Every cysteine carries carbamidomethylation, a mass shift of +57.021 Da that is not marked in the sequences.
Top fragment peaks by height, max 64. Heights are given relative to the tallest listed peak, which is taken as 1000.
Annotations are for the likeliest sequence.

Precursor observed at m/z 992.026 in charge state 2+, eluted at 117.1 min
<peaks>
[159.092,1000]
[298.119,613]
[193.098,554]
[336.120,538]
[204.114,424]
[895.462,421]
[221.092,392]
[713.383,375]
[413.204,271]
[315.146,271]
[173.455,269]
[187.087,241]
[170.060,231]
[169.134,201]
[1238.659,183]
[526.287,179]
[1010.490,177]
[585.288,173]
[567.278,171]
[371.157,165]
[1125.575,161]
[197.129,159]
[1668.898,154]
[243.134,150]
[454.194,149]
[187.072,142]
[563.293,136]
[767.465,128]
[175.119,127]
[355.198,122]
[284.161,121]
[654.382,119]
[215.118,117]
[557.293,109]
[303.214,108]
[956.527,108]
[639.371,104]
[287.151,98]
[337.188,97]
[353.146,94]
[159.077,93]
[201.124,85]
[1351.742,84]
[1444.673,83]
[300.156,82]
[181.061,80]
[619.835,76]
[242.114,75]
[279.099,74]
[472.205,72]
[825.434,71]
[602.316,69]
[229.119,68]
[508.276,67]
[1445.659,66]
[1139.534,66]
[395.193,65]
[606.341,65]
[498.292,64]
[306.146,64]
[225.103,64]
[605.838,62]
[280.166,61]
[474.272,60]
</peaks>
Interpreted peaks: immonium W at 159.092; internal PGS at 242.114; y(2)-H2O at 243.134; a(2) at 287.151; b(2)-NH3 at 298.119; y(3)-H2O at 300.156; b(2) at 315.146; internal PGSE at 371.157; internal PSLD at 413.204; internal PGSET at 472.205; internal PSLDL at 526.287; internal PGSETL at 585.288; internal PSLDLI at 639.371; y(9) at 956.527; b(9)-NH3 at 1010.490; y(16) at 1668.898
Putative peptide: WQPGSETLKPSLDLIGEL (prob. 0.60) / something else (prob. 0.40)

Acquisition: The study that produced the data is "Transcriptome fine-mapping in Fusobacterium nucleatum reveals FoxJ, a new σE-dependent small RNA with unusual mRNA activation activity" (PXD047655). This one is from Fusobacterium nucleatum subsp. nucleatum ATCC 23726. Recorded for this sample: strain: ATCC 23726; material: cells; genome: NZ_CP028109.1. Digestion protease: trypsin. Fragmentation by HCD; spectra measured on Orbitrap Fusion.